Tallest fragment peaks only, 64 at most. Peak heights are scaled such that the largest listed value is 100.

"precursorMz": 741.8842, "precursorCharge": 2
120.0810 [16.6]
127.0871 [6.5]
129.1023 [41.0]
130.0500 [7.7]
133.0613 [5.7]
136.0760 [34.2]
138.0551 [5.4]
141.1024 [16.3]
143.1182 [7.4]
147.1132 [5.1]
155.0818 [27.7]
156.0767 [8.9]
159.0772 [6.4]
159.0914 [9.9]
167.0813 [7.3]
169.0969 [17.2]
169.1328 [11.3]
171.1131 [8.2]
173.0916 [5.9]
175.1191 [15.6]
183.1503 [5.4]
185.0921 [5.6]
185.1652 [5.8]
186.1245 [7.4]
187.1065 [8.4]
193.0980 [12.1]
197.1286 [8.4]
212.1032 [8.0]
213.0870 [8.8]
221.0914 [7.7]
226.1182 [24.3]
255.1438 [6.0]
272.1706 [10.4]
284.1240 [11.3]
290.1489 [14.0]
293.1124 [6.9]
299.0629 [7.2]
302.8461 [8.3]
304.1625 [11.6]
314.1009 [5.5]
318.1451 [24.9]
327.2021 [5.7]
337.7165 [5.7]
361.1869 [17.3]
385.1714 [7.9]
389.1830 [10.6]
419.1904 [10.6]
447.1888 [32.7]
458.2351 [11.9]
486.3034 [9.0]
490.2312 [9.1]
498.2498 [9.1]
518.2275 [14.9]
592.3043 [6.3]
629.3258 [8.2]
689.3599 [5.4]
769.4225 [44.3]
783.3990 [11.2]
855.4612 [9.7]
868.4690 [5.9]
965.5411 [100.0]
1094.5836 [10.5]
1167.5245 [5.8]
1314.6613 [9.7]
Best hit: APGYEPVPGETIPR
P(correct): 0.99
Modified residues: none
Molecular formula: C67H103N17O21
Calculated mass: 1481.7514 Da
Error: +1.6 ppm
Share of listed intensity explained: 52%
Measured neutral mass: 1481.754 Da
Termini: one end was not made by the enzyme
Order not shown by the fragments: A1-P2, P6-V7, P8-E10, T11-I12
Peak labels: 136.0760 [imm. Y], 141.1024 [a2], 169.0969 [b2], 175.1191 [y1], 226.1182 [b3], 255.1438 [y2-NH3], 272.1706 [y2], 284.1240 [internal PGE], 318.1451 [internal PGY], 361.1869 [a4], 385.1714 [internal PGET], 389.1830 [b4], 447.1888 [internal PGYE], 486.3034 [y4], 490.2312 [a5], 518.2275 [b5], 629.3258 [y11²⁺], 769.4225 [y7], 965.5411 [y9], 1094.5836 [y10], 1314.6613 [y12]

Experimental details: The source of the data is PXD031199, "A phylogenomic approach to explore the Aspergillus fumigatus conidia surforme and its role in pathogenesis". Conditions of this sample: material: conidial surface peptides (trypsin shaving); medium: potato dextrose agar. Digestion protease: trypsin. The spectra were recorded on Q Exactive HF.